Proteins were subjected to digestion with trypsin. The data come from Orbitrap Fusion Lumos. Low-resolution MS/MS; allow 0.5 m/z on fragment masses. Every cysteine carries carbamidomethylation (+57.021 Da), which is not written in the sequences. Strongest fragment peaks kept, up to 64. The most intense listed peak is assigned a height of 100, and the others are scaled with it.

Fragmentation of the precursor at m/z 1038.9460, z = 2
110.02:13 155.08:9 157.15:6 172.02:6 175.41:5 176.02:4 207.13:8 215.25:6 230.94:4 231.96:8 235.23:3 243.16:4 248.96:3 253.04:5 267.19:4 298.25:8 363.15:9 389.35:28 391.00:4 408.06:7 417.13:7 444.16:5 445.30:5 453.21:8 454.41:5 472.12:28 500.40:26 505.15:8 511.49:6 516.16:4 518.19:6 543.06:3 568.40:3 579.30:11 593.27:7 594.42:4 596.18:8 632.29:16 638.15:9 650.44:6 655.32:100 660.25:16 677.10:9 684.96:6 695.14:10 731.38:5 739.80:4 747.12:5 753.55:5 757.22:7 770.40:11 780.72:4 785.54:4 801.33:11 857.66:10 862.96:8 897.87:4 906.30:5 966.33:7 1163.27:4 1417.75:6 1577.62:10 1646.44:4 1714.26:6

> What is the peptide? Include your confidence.
1. M(ox)TNHCVFSANEDHETIR | 99%

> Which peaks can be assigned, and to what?
655.32 → y5
389.35 → y3
472.12 → a4
500.40 → b4 or y4-H2O
632.29 → a5
660.25 → b5
110.02 → imm(H)
770.40 → y6
1577.62 → y13
363.15 → b3
518.19 → y4
157.15 → y1-H2O
1417.75 → y12
731.38 → a6
906.30 → b7
248.96 → b2

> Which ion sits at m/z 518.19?
The m/z 518.19 peak is y4, meaning the last 4 residues (ETIR), charge 1+.

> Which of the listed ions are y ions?
y3, y4, y5, y6, y12 and y13.